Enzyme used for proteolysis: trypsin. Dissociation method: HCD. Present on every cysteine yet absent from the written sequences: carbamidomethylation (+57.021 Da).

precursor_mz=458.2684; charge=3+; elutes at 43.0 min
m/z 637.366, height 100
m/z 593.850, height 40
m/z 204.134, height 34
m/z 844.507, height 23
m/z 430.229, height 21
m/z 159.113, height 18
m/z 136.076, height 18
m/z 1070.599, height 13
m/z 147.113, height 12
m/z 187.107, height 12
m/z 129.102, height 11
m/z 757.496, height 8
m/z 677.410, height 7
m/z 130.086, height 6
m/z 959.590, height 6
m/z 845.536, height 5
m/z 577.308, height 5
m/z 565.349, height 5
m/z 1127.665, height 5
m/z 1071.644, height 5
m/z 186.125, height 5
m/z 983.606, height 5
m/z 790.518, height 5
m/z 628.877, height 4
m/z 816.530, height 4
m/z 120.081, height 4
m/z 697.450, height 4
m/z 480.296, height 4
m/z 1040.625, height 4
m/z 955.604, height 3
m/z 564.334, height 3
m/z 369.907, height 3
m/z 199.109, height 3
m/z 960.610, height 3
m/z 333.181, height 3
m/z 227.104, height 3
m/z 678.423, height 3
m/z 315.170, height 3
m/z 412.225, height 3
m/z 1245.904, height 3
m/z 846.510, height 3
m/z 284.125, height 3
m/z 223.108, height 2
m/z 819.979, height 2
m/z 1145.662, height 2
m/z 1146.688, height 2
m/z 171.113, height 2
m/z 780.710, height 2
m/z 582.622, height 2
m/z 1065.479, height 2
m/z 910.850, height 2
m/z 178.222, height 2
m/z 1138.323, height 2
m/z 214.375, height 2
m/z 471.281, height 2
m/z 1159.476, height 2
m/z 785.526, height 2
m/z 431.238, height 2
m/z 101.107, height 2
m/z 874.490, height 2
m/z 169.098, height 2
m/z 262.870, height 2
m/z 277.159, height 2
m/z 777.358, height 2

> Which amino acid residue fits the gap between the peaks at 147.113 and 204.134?
Here the gap is 57.021, a match for glycine (G) with its residue mass of 57.021.

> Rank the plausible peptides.
VSGGILRIFPEGK (confidence 0.99)

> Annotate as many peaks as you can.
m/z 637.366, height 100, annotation y12++
m/z 593.850, height 40, annotation y11++
m/z 204.134, height 34, annotation y2
m/z 844.507, height 23, annotation unknown
m/z 430.229, height 21, annotation y4
m/z 159.113, height 18, annotation a2
m/z 136.076, height 18, annotation unknown
m/z 1070.599, height 13, annotation unknown
m/z 147.113, height 12, annotation y1
m/z 187.107, height 12, annotation b2
m/z 129.102, height 11, annotation y1-H2O
m/z 757.496, height 8, annotation unknown
m/z 677.410, height 7, annotation unknown
m/z 130.086, height 6, annotation y1-NH3
m/z 959.590, height 6, annotation unknown
m/z 845.536, height 5, annotation unknown
m/z 577.308, height 5, annotation unknown
m/z 565.349, height 5, annotation unknown
m/z 1127.665, height 5, annotation unknown
m/z 1071.644, height 5, annotation unknown
m/z 186.125, height 5, annotation y2-H2O
m/z 983.606, height 5, annotation unknown
m/z 790.518, height 5, annotation unknown
m/z 628.877, height 4, annotation unknown
m/z 816.530, height 4, annotation unknown
m/z 120.081, height 4, annotation imm F
m/z 697.450, height 4, annotation unknown
m/z 480.296, height 4, annotation unknown
m/z 1040.625, height 4, annotation b10
m/z 955.604, height 3, annotation unknown
m/z 564.334, height 3, annotation unknown
m/z 369.907, height 3, annotation unknown
m/z 199.109, height 3, annotation internal PE-CO
m/z 960.610, height 3, annotation unknown
m/z 333.181, height 3, annotation unknown
m/z 227.104, height 3, annotation internal PE
m/z 678.423, height 3, annotation unknown
m/z 315.170, height 3, annotation y3-H2O
m/z 412.225, height 3, annotation unknown
m/z 1245.904, height 3, annotation unknown
m/z 846.510, height 3, annotation unknown
m/z 284.125, height 3, annotation internal PEG
m/z 223.108, height 2, annotation unknown
m/z 819.979, height 2, annotation unknown
m/z 1145.662, height 2, annotation unknown
m/z 1146.688, height 2, annotation unknown
m/z 171.113, height 2, annotation internal GI
m/z 780.710, height 2, annotation unknown
m/z 582.622, height 2, annotation unknown
m/z 1065.479, height 2, annotation unknown
m/z 910.850, height 2, annotation unknown
m/z 178.222, height 2, annotation unknown
m/z 1138.323, height 2, annotation unknown
m/z 214.375, height 2, annotation unknown
m/z 471.281, height 2, annotation y8-H2O++
m/z 1159.476, height 2, annotation unknown
m/z 785.526, height 2, annotation unknown
m/z 431.238, height 2, annotation unknown
m/z 101.107, height 2, annotation imm K
m/z 874.490, height 2, annotation unknown
m/z 169.098, height 2, annotation b2-H2O
m/z 262.870, height 2, annotation unknown
m/z 277.159, height 2, annotation unknown
m/z 777.358, height 2, annotation unknown

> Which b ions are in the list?
b2 and b10.

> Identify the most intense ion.
The identity of the m/z 637.366 peak is y12++: the last 12 residues (SGGILRIFPEGK), charge 2+.

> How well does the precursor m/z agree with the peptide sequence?
Expected m/z 458.2698; deviation -3.0 ppm.

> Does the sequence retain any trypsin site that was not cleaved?
missed=1; after R7.